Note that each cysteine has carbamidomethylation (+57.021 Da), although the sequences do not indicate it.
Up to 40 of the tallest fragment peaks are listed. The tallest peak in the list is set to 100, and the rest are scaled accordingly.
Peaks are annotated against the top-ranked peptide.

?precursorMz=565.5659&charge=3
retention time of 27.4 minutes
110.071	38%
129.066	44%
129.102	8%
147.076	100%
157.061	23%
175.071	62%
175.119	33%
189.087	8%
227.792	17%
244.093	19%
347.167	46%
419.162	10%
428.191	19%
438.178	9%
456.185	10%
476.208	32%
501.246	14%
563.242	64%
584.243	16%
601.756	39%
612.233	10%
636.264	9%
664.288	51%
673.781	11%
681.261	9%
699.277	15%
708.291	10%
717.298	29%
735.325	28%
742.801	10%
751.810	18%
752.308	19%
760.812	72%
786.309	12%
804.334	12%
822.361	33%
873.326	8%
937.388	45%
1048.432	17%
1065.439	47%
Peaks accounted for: 110.071 = imm. H; 147.076 = a2; 157.061 = b2-H2O; 175.071 = b2; 175.119 = y1; 189.087 = internal-TS; 244.093 = b3-H2O; 347.167 = y3; 476.208 = y4; 563.242 = y5; 601.756 = y11^2; 612.233 = b7-H2O; 636.264 = y12-H2O^2; 664.288 = y6; 673.781 = y13^2; 708.291 = y14-H2O^2; 717.298 = y14^2; 735.325 = y7; 751.810 = y15-H2O^2; 752.308 = y15-NH3^2; 760.812 = y15^2; 804.334 = y16^2; 822.361 = y8; 873.326 = b9; 937.388 = y9; 1065.439 = y10
Peptide: SSSSGSHQDSATSEGDR [0.99]
Modified residues: none
Precursor error: -1.0 ppm
Matched intensity: 80%
Backbone bonds with an ion: 14 of 16
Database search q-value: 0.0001
Taxon: Mus musculus
Measured neutral mass: 1693.676 Da
Residues whose order the peaks leave open: G5-S6, G15-D16

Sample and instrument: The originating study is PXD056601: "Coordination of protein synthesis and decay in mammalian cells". The sample analysed here came from Mus musculus. Peptides were produced with trypsin as the protease. Instrument: Orbitrap Exploris 480, HCD.